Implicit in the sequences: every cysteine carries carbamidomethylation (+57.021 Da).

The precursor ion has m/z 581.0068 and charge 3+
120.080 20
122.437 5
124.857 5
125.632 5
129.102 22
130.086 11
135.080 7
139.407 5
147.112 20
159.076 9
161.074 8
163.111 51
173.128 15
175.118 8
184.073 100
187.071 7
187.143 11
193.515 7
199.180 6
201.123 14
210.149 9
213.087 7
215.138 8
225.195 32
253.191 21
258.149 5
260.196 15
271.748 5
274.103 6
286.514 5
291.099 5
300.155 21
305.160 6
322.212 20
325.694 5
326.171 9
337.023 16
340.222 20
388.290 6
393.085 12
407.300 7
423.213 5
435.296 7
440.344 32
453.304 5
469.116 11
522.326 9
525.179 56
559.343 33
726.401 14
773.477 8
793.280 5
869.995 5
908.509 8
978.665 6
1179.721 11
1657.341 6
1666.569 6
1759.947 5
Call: [Delta:H(2)C(2)]-ILSISADIETIGEILK
Confidence: fairly confident, 85%
Theoretical neutral mass: 1739.9921 Da
Mass error: +3.7 ppm
Backbone bonds with an ion: 9 of 15
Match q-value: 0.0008
Observed mass: 1739.999 Da
Stretches of unproven order: I1-L2, S5-D7, I8-E9, T10-I11, G12-E13
Labelled peaks:
559.34	y5+
225.20	a2+
129.10	y1-H2O+
300.16	int. ADI
253.19	b2+
147.11	y1+
340.22	b3+
322.21	b3-H2O+
260.20	y2+
726.40	b7+
187.14	y3++
130.09	y1-NH3+
522.33	b5-H2O+
773.48	y7+
435.30	b4-H2O+
274.10	int. SAD
453.30	b4+

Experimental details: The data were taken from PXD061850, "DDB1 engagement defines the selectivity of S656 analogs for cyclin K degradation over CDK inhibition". Sample source (organism): Homo sapiens. The sample: strain: OCI-AML5; material: cells. The proteins were cleaved with trypsin. The instrument was Q Exactive HF, and the fragmentation method was HCD.